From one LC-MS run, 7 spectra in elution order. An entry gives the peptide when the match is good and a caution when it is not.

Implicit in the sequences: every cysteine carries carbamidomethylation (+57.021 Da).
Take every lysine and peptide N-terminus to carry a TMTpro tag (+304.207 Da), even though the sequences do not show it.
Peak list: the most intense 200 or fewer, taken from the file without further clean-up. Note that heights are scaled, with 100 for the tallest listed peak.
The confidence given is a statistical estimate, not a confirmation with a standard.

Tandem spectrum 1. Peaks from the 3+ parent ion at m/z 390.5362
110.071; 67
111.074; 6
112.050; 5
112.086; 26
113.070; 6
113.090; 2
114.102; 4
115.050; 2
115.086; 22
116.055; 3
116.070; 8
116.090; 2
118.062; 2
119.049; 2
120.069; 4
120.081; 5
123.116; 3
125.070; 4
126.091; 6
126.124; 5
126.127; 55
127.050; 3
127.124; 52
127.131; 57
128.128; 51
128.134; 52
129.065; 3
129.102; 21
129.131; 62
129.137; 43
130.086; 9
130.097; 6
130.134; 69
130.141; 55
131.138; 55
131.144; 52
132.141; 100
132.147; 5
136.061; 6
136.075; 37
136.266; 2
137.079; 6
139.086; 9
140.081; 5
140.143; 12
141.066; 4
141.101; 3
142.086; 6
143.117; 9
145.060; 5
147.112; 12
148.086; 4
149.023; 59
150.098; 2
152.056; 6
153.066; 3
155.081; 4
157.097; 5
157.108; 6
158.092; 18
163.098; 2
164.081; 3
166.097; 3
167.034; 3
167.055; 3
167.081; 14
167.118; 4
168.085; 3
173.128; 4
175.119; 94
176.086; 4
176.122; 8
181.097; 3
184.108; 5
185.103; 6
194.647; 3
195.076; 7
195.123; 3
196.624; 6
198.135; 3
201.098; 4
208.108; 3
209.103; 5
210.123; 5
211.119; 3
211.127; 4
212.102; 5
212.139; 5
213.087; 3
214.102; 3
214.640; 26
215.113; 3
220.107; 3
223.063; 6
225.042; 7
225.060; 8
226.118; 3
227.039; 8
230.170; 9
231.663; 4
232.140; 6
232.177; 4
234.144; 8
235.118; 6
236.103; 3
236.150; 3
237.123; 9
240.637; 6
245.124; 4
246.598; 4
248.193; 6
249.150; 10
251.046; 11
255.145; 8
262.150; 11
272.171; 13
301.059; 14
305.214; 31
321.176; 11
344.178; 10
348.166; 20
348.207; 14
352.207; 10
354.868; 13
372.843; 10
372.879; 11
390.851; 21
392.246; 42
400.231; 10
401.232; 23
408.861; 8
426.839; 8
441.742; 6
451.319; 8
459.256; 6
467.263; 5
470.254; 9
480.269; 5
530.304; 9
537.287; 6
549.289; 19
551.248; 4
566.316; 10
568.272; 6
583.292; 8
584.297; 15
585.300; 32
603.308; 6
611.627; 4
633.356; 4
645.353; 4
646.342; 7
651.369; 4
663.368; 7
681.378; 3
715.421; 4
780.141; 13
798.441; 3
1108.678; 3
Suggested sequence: unknown

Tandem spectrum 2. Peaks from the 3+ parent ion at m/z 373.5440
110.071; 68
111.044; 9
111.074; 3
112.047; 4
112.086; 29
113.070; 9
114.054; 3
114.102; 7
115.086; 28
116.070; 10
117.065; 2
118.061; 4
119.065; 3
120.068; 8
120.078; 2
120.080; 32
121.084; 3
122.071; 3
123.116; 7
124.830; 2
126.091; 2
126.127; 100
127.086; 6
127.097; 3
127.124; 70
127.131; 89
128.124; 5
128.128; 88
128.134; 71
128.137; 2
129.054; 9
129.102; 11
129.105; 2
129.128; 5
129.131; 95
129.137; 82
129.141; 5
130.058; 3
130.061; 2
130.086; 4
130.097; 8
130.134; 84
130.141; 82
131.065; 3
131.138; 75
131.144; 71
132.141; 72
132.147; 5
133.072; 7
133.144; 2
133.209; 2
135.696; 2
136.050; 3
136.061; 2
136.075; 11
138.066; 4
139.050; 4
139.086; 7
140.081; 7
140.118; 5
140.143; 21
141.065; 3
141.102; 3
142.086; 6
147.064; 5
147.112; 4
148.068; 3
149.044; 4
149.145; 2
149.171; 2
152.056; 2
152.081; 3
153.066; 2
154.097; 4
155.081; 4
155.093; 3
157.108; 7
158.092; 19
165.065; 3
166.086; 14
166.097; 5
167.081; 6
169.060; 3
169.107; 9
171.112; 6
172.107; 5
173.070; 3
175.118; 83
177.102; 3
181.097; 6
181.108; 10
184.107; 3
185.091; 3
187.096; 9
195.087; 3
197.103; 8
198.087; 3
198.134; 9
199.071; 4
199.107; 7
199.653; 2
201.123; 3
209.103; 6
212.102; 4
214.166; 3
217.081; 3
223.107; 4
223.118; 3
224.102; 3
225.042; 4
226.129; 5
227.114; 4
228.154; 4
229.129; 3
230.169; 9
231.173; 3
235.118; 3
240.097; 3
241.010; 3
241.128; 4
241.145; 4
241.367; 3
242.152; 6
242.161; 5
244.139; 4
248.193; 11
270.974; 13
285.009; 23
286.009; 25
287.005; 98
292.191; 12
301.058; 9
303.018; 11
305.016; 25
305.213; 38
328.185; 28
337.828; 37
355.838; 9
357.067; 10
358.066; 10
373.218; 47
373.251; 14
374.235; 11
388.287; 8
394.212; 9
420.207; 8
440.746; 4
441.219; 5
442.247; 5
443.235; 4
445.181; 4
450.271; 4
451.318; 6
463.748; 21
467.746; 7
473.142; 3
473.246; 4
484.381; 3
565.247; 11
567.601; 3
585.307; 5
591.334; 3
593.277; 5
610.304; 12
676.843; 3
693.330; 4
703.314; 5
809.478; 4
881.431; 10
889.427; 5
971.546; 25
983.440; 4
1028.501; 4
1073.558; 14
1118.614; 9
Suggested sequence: not identified

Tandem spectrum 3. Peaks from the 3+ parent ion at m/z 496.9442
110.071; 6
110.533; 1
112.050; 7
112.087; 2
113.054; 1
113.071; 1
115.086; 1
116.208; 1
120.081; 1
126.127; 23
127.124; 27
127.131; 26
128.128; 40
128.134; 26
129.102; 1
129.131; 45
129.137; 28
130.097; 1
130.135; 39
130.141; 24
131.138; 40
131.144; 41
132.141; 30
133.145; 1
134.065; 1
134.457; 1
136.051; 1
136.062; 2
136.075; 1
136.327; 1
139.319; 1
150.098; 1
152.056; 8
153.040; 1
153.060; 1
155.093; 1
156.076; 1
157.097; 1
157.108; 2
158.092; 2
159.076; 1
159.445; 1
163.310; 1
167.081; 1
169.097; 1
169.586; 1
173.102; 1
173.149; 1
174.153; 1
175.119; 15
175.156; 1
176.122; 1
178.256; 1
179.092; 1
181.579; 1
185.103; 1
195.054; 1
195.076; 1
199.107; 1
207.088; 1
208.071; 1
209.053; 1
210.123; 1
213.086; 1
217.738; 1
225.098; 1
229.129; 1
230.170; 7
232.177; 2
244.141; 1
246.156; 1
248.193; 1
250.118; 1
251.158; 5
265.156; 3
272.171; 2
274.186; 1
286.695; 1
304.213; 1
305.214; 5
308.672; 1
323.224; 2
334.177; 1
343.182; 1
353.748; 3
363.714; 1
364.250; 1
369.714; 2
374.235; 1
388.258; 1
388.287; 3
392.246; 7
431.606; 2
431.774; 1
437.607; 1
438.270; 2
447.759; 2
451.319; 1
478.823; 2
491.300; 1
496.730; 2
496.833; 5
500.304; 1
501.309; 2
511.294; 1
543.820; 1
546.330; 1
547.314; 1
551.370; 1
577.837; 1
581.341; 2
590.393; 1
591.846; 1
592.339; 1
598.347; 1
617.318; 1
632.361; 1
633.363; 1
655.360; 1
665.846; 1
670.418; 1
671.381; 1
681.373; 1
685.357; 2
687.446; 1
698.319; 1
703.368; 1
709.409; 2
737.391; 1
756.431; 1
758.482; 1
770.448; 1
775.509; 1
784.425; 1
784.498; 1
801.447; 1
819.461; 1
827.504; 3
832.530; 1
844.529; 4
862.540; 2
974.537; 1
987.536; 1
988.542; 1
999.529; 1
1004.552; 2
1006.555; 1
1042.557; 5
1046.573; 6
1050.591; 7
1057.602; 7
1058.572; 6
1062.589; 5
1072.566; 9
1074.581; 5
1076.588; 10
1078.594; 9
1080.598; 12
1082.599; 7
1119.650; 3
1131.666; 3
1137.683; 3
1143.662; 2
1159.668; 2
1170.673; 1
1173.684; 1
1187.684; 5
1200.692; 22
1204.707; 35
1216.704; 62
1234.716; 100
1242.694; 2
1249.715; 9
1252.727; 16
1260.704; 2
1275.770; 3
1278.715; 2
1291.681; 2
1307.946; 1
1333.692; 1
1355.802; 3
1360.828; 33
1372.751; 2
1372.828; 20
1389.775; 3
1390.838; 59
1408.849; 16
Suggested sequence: SHSS[Phospho]VKR
ID confidence: very likely
Ion assignments:
imm. H	110.071
imm. R-NH3	112.087
reporter ion	126.127
reporter ion	127.124
reporter ion	127.131
reporter ion	128.128
reporter ion	128.134
reporter ion	129.131
reporter ion	129.137
reporter ion	130.135
reporter ion	130.141
reporter ion	131.138
reporter ion	131.144
reporter ion	132.141
reporter ion	133.145
y1-H2O	157.108
y1-NH3	158.092
y1	175.119
y1 13C	176.122
b2++	265.156
y2++	304.213
cleaved tag	305.214
b3++	308.672
b4-H3PO4++	343.182
y3++	353.748
a1	364.250
y4-H3PO4++	388.258
b1	392.246
y5-H3PO4++	431.774
y6-H3PO4++	500.304
a2	501.309
b2-H2O	511.294
y2-NH3	590.393
b4-H3PO4	685.357
y4-H3PO4	775.509
b5-H3PO4	784.425
y5-H3PO4	862.540

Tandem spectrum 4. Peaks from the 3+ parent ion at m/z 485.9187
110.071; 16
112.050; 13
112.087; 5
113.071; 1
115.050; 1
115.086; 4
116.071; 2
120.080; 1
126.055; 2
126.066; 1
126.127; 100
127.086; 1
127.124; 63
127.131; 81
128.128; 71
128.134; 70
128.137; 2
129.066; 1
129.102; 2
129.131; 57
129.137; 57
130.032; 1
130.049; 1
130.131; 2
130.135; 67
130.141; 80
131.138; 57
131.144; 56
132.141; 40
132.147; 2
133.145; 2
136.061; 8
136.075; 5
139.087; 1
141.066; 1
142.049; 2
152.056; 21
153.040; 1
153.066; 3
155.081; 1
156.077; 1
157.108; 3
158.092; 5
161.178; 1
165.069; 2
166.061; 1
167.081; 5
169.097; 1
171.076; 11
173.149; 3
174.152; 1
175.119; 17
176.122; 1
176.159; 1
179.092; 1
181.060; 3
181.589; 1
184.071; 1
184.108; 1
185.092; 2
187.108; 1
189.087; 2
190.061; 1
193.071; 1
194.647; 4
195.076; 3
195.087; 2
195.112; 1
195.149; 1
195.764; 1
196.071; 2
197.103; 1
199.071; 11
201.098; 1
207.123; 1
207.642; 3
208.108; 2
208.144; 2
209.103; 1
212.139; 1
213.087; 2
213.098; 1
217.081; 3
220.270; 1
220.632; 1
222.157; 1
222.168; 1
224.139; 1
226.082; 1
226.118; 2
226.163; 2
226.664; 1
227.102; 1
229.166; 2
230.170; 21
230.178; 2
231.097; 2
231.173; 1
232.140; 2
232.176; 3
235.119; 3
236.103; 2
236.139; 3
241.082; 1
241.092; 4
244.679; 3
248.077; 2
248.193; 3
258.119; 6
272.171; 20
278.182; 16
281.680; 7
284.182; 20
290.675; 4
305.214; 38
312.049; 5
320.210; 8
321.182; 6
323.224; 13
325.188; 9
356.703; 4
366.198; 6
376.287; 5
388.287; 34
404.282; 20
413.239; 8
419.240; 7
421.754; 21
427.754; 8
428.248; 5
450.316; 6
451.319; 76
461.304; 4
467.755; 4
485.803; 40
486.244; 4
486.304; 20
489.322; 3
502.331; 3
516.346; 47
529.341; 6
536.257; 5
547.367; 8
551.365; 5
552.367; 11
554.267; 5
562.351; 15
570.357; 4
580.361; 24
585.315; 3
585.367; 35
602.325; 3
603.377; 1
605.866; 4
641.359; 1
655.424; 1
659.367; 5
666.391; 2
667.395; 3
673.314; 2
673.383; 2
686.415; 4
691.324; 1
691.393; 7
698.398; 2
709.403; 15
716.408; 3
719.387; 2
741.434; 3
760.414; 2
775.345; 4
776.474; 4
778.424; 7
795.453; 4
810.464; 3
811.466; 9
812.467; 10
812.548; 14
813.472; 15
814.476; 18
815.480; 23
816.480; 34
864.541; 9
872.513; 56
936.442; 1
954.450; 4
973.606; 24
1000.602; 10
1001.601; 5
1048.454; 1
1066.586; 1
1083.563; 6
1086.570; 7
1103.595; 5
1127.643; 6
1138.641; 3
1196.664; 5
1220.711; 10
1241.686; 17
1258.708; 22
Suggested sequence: VGTM[Oxidation]S[Phospho]EK
ID confidence: long shot
Lower-ranked matches: VGT[Phospho]M[Oxidation]SEK (long shot)
Ion assignments, assuming the first:
reporter ion	126.127
reporter ion	127.124
reporter ion	127.131
reporter ion	128.128
reporter ion	128.134
reporter ion	128.137
reporter ion	129.131
reporter ion	129.137
reporter ion	130.131
reporter ion	130.135
reporter ion	130.141
reporter ion	131.138
reporter ion	131.144
reporter ion	132.141
reporter ion	132.147
reporter ion	133.145
y1++	226.163
y1++ 13C	226.664
y2-H2O++	281.680
cleaved tag	305.214
a1	376.287
b1	404.282
y1	451.319
b2	461.304
b3	562.351
y2	580.361

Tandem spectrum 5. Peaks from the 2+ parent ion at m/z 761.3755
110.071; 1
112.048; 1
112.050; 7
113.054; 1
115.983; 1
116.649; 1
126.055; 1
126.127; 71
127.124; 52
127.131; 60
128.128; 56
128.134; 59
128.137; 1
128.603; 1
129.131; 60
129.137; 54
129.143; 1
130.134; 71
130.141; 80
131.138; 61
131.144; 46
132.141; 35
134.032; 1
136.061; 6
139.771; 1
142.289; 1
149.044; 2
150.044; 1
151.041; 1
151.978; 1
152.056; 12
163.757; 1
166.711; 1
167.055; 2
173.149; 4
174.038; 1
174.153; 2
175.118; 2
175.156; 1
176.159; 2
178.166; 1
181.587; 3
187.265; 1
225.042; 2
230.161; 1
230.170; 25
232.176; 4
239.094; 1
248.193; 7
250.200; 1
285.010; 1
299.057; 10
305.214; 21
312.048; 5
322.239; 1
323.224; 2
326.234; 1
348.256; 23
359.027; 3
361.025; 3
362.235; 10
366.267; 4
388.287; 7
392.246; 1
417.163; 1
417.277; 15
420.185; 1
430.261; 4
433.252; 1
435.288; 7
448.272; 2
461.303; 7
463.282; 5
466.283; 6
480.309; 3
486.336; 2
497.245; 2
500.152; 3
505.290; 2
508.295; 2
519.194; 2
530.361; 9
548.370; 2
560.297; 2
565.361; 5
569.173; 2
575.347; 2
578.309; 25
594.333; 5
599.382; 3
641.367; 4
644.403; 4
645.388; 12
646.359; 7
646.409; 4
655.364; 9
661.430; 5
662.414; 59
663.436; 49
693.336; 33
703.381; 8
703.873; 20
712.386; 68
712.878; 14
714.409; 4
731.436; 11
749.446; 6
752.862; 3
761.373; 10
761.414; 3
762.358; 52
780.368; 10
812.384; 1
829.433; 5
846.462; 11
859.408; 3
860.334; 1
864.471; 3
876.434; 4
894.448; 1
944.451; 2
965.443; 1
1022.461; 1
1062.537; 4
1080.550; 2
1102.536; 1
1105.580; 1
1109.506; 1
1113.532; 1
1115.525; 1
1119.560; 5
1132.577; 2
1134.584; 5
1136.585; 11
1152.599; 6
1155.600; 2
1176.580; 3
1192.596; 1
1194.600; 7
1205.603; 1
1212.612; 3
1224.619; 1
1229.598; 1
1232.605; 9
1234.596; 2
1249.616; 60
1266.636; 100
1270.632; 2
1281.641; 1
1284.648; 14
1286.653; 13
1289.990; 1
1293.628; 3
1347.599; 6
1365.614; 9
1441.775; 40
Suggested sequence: unidentified

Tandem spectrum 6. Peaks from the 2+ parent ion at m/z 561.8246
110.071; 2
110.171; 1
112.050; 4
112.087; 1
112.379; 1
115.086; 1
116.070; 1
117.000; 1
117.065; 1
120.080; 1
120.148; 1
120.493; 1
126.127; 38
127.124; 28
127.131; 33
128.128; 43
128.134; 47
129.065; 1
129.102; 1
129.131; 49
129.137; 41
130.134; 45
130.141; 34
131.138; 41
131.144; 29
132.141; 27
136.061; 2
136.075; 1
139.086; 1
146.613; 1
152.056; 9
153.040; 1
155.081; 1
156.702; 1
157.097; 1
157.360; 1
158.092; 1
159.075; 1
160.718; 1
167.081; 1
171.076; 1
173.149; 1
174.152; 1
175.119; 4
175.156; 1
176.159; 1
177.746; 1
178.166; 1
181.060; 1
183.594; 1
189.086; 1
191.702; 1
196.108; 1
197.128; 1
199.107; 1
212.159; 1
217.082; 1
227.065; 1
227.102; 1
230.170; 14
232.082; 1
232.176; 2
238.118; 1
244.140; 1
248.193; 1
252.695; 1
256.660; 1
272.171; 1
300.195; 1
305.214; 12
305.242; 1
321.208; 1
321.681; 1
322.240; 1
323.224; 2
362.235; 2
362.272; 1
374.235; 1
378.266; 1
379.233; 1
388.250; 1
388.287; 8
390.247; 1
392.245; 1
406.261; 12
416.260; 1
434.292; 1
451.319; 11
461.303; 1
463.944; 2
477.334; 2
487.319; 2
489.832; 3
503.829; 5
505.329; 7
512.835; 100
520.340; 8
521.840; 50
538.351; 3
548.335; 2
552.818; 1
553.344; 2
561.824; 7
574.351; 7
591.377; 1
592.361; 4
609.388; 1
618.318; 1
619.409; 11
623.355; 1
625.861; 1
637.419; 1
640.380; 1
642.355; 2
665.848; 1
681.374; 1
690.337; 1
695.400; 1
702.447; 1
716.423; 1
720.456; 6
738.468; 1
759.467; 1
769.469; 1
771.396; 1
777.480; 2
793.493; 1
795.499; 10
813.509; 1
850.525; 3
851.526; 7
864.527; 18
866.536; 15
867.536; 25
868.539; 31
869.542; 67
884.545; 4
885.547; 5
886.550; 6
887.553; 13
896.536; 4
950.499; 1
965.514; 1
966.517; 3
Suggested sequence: unknown

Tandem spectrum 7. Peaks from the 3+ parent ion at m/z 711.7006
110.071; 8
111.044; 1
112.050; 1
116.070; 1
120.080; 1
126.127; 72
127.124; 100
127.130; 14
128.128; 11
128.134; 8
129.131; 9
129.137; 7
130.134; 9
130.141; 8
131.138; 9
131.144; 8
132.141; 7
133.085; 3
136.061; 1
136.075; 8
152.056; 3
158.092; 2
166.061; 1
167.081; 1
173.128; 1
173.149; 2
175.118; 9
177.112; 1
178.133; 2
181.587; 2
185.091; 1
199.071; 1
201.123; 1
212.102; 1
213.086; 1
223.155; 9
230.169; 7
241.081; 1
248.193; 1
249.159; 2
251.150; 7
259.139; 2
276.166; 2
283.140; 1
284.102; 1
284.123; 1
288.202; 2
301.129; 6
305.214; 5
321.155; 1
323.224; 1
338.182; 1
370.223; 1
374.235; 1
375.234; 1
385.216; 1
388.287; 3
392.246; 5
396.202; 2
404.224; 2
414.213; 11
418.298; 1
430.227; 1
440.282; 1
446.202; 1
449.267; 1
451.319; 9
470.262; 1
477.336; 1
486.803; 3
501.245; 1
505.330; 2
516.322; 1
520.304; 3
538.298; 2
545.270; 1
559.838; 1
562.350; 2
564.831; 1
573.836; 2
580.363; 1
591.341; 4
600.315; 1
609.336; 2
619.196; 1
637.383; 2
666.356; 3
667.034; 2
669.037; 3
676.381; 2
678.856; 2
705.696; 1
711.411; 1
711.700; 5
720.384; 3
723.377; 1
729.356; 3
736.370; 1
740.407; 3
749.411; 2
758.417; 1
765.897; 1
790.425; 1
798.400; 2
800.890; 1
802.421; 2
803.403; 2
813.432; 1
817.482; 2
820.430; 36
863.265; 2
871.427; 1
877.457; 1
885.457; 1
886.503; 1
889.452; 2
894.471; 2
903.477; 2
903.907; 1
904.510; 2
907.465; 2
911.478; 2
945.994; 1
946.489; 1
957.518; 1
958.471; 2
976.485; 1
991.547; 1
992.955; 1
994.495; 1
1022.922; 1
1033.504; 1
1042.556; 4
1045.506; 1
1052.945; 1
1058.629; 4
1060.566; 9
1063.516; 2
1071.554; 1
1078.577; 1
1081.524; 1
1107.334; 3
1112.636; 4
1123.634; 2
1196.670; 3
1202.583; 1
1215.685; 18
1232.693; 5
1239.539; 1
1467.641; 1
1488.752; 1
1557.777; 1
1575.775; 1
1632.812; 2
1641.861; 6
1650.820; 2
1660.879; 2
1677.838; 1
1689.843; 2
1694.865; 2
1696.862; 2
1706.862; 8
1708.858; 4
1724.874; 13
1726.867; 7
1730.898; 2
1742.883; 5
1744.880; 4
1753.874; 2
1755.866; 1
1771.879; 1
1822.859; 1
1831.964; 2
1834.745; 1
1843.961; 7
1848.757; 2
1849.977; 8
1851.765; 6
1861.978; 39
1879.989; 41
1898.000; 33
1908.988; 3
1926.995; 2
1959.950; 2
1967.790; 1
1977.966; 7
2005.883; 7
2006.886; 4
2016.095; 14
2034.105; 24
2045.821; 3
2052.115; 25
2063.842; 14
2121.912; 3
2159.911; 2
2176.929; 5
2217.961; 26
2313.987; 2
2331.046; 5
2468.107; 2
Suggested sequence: unassigned

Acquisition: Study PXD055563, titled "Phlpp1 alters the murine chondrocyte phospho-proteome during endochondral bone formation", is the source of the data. The sample derives from Mus musculus. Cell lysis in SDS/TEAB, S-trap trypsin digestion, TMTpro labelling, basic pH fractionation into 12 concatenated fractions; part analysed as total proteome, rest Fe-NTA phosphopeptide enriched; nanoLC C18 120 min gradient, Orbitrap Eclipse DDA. Experimental condition: material: chondrocytes; extract: phosphopeptide enriched (Fe-NTA); fraction: 01. Digestion protease: trypsin.